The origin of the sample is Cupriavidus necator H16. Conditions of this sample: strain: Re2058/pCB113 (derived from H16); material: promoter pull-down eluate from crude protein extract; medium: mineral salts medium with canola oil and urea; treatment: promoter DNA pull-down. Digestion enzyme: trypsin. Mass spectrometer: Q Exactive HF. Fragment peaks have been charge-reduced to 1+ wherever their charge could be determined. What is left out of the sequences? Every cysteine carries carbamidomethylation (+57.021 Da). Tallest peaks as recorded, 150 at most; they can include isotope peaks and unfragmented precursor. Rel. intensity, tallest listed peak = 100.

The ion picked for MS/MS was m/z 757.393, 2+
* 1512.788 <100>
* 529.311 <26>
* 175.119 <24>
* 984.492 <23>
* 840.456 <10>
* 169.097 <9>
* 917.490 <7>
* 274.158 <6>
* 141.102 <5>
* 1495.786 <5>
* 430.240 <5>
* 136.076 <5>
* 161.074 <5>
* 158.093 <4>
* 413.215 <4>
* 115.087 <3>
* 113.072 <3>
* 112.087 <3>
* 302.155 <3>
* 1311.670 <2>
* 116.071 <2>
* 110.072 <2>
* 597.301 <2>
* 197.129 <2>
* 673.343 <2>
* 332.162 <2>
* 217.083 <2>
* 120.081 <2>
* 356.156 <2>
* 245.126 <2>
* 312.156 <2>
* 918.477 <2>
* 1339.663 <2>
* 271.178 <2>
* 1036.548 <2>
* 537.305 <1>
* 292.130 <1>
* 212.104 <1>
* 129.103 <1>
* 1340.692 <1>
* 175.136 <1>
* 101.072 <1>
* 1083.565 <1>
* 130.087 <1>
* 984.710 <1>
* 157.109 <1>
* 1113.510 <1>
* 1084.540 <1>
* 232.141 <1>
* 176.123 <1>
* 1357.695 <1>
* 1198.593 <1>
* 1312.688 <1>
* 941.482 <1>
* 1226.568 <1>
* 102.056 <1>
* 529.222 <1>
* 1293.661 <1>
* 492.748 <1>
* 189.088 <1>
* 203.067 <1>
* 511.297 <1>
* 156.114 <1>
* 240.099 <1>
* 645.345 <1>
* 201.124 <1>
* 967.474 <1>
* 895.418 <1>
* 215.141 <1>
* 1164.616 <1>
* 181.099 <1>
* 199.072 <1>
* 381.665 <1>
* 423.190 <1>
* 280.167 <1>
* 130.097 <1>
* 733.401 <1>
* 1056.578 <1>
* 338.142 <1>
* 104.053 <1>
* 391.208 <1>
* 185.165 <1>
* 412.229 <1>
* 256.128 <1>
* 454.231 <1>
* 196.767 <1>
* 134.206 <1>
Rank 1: [Gln->pyro-Glu]-QLSERPSNMSLLR - high
Mods: cyclisation to pyroglutamate on the N-terminus; Elemental formula: C63H108N20O21S; Calculated mass: 1512.7719 Da; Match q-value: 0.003; Organism: Cupriavidus necator; Order not shown by the fragments: Q1-L2, P6-S7, M9-S10
Peak assignments: 101.072 immonium Q, 102.056 immonium E, 104.053 immonium M, 112.087 immonium R-NH3, 157.109 y1-H2O, 158.093 y1-NH3, 175.119 y1, 176.123 y1 M+1, 197.129 a2, 271.178 y2-NH3, 312.156 b3, 423.190 b4-H2O, 537.305 y9²⁺, 597.301 b5, 645.345 y11²⁺, 733.401 y6, 895.418 b8, 917.490 y8, 1056.578 y9-NH3, 1113.510 b10, 1198.593 a11, 1226.568 b11, 1311.670 a12, 1339.663 b12